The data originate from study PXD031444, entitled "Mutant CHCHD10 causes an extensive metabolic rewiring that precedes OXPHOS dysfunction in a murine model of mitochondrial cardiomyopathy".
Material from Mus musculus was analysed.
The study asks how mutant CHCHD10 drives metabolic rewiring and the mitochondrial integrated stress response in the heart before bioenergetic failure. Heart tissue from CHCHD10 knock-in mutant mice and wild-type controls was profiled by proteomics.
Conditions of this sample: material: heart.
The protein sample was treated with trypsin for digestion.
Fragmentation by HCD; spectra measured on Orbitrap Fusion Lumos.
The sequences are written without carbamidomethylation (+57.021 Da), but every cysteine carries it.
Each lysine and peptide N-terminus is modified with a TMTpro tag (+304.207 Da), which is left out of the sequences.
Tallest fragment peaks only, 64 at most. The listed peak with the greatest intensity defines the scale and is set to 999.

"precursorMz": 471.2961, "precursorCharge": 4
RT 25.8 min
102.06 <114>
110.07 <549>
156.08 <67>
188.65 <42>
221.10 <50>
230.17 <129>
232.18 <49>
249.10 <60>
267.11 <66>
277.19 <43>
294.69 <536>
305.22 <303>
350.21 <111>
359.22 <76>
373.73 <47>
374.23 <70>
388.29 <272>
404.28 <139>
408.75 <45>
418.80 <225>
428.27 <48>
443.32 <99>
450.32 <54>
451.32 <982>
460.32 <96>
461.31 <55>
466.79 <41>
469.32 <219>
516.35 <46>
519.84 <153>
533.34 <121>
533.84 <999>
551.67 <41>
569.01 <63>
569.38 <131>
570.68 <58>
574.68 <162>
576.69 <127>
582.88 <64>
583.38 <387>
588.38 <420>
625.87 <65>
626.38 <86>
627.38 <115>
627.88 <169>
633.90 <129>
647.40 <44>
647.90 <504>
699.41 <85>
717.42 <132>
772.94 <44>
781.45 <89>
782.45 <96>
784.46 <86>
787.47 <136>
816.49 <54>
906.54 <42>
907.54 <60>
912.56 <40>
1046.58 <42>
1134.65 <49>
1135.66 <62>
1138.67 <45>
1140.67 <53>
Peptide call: VKTEVEHK
Probability: 0.99
Explained intensity: 65%
Bonds covered: 7 of 7
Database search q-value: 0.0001
Taxon: Mus musculus
Measured neutral mass: 1881.155 Da
Peak annotations: y1 at 451.32; y2 at 588.38; y2++ at 294.69; y3 at 717.42; y3++ at 359.22; y4 at 816.49; y4++ at 408.75; y6 at 1046.58; b1 at 404.28; b2++ at 418.80; b3++ at 469.32; b4++ at 533.84; b5++ at 583.38; b6++ at 647.90; y3-H2O at 699.41; y3-H2O++ at 350.21; b3-H2O++ at 460.32; prec-H2O++++ at 466.79; int. EH-H2O at 249.10; int. EH at 267.11; imm(E) at 102.06; imm(H) at 110.07; tag ion at 305.22